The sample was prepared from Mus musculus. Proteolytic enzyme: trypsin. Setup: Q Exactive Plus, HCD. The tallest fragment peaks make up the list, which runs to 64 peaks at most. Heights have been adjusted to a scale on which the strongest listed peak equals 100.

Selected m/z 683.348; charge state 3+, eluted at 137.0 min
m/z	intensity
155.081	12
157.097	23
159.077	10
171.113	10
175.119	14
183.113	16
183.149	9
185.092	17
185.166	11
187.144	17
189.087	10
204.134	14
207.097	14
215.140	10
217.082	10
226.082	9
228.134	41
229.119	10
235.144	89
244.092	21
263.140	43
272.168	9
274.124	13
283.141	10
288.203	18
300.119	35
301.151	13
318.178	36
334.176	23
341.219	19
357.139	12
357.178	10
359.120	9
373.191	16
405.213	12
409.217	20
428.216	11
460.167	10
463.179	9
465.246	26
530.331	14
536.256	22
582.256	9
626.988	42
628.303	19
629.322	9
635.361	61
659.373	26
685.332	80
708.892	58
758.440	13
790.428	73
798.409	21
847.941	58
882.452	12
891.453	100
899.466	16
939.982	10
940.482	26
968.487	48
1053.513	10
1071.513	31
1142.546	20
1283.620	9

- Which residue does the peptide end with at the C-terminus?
  Lysine, symbol K.

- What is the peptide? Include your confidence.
  YVAAMVLSAAGDTLGYFNGK (confident, 99%)

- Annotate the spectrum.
  204.134 is y2 +GK; 318.178 is y3 +N; 465.246 is y4 +F; 628.303 is y5 +Y; 685.332 is y6 +G; 798.409 is y7 +L; 899.466 is y8 +T; 1071.513 is y10 +GD; 1142.546 is y11 +A; 263.140 is b2 +YV; 334.176 is b3 +A; 405.213 is b4 +A; 536.256 is b5 +M; 301.151 is y3-17; 1053.513 is y10-18; 235.144 is a2; 244.092 is int. AGD; 274.124 is int. AAM; 373.191 is int. VAAM